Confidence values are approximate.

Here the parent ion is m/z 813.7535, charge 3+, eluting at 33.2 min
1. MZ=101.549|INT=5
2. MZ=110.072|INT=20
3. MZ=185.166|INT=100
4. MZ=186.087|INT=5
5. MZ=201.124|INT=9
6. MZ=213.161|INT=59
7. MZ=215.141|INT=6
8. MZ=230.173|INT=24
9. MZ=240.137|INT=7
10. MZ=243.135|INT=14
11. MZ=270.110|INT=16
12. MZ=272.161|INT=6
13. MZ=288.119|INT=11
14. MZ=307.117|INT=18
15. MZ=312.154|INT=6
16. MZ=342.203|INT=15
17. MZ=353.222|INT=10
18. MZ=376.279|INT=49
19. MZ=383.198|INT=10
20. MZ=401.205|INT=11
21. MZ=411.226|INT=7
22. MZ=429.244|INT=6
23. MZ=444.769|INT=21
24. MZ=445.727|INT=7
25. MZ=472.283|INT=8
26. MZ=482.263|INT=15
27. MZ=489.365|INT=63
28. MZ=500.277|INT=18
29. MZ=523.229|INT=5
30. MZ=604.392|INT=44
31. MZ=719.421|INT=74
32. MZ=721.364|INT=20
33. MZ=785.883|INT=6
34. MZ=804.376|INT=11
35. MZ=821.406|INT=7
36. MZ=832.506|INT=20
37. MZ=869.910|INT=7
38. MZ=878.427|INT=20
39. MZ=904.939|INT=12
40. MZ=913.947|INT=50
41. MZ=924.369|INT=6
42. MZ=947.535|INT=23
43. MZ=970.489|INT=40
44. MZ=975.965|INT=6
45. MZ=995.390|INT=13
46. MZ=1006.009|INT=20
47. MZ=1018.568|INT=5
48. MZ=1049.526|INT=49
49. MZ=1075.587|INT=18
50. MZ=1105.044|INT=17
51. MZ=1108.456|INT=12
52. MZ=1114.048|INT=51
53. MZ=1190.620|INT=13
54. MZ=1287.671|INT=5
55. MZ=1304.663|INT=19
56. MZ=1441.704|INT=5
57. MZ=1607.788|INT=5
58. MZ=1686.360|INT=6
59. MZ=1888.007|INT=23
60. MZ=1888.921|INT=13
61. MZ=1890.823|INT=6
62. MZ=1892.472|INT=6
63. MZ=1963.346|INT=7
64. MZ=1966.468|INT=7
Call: VLESAIANAEHNDGADIDDLK[+229.1629]
Chance of being right: 0.99
Modifications: a TMT 6/10/11-plex tag on K21 | Chemical formula: C100[13C]4H168N27[15N]O39 | Explained intensity: 81% | Cleavages seen: 19 of 20 | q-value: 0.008 | Precursor neutral mass: 2438.239 Da
Peak annotations: 376.279 -> y(1), 489.365 -> y(2), 604.392 -> y(3), 719.421 -> y(4), 832.506 -> y(5), 947.535 -> y(6), 1018.568 -> y(7), 1075.587 -> y(8), 1190.620 -> y(9), 1304.663 -> y(10), 721.364 -> y(11)++, 785.883 -> y(12)++, 821.406 -> y(13)++, 878.427 -> y(14)++, 913.947 -> y(15)++, 970.489 -> y(16)++, 1006.009 -> y(17)++, 1049.526 -> y(18)++, 1114.048 -> y(19)++, 213.161 -> b(2), 342.203 -> b(3), 500.277 -> b(5), 804.376 -> b(16)++, 869.910 -> y(14)-NH3++, 904.939 -> y(15)-H2O++, 1105.044 -> y(19)-H2O++, 411.226 -> b(4)-H2O, 482.263 -> b(5)-H2O, 185.166 -> a(2), 472.283 -> a(5), 186.087 -> internal AN, 215.141 -> internal LE-CO, 243.135 -> internal LE, 270.110 -> internal ESA-H2O, 272.161 -> internal SAI, 288.119 -> internal ESA, 401.205 -> internal LESA, 110.072 -> immonium H, 230.173 -> cleaved tag

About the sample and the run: A single TMT-labelled proteomics run of an Erwinia sample, apparently testing acquisition settings (Top10 HCD, isolation width 2, stepped collision energy 45, 60 min gradient). The proteins underwent trypsin digestion. These are HCD spectra.